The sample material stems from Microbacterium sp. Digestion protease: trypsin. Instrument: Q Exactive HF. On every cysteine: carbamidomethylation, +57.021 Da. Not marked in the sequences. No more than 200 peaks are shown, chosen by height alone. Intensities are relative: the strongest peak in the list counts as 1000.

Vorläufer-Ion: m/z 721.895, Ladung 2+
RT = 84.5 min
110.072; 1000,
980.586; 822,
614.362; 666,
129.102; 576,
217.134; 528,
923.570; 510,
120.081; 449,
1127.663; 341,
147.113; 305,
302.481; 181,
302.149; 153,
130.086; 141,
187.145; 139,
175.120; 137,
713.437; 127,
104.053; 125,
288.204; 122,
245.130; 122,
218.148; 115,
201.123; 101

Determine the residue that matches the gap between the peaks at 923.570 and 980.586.
Peak-to-peak difference 57.016; matches glycine (G), residue mass 57.021.

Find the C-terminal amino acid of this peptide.
Arginine, written R.

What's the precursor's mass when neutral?
Using (m/z − 1.00728) × 2, the mass is 1441.775 Da.

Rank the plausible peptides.
MSPFGPLVGTAPLR
Assignment confidence: 99%

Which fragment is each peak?
y1 at 175.120, y2 at 288.204, y6 at 614.362, y7 at 713.437, y9 at 923.570, y10 at 980.586, y11 at 1127.663, int PF-CO at 217.134, int PF at 245.130, int PFG at 302.149, imm M at 104.053, imm F at 120.081

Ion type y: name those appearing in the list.
y1, y2, y6, y7, y9, y10 and y11.